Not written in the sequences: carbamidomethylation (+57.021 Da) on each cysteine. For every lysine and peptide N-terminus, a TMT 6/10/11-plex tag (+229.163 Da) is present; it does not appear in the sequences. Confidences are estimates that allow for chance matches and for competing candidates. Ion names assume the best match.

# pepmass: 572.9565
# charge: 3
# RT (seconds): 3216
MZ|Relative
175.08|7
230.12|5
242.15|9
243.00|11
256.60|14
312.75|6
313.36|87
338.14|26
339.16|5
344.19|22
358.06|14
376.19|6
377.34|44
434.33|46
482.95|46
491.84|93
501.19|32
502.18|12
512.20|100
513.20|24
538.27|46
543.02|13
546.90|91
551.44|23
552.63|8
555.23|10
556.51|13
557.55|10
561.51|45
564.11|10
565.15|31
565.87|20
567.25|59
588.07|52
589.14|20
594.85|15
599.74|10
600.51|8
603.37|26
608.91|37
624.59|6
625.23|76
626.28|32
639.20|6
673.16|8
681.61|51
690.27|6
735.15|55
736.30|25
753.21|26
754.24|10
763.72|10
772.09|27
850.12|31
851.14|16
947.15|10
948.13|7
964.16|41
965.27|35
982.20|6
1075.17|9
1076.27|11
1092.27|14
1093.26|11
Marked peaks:
175.08,y1 +R
338.14,y2 +Y
501.19,y3 +Y
588.07,y4 +S
735.15,y5 +F
850.12,y6 +D
964.16,y7 +N
1092.27,y8 +Q
546.90,y8++
603.37,y9++ +I
639.20,y10++ +A
344.19,b1 +N
512.20,b3 +PA
256.60,b3++
625.23,b4 +I
753.21,b5 +Q
434.33,b6++ +N
982.20,b7 +D
491.84,b7++
565.15,b8++ +F
608.91,b9++ +S
690.27,b10++ +Y
772.09,b11++ +Y
599.74,b9-H2O++
502.18,y3 13C
513.20,b3 13C
589.14,y4 13C
626.28,b4 13C
736.30,y5 13C
754.24,b5 13C
851.14,y6 13C
1093.26,y8 13C
ID: NPAIQNDFSYYR
Conf.: very strong
Mods: only the fixed ones; Molecular formula: C75[13C]4H114N19[15N]O23; Theoretical neutral mass: 1715.8470 Da; Precursor mass error: +0.4 ppm; Explained intensity: 61%; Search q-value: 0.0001; Measured neutral mass: 1715.848 Da; Order not shown by the fragments: none

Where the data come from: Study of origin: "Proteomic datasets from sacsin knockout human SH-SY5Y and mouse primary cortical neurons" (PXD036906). The analysed material came from Mus musculus. Digestion: trypsin. Fragmentation: CID. Fragment m/z values are accurate only to about 0.5.